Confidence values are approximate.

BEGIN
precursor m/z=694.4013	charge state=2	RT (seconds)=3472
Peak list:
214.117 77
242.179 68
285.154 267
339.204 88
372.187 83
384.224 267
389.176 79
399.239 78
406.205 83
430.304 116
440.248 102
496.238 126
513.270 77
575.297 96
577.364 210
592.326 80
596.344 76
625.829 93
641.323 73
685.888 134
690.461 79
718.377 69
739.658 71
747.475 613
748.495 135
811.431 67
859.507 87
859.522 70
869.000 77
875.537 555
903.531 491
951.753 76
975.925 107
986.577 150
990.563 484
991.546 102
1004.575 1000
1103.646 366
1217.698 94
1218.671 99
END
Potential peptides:
#1 GNILSPANILFTK [0.90]
Chemical formula: C64H106N16O18; Monoisotopic mass: 1386.7871 Da; Intensity explained: 25%; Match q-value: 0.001; From protein: WD40 repeat domain-containing protein (NEF87_000171, A0ABY6HK42); Protein positions: 85-97; Species: Candidatus Lokiarchaeum; Precursor neutral mass: 1386.788 Da; Order not shown by the fragments: G1-I3, P6-K13
Identified fragments: y(8) (903.531), y(9) (990.563), y(10) (1103.646), b(3) (285.154), p-NH3++ (685.888)

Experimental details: Source species: Candidatus Lokiarchaeum ossiferum. Experimental condition: material: formaldehyde-crosslinked cell lysate; treatment: anti-Lokiactin antibody pull-down; extract: immunoprecipitation, on-bead digest. The proteins were cleaved with trypsin. The instrument in this experiment was timsTOF HT.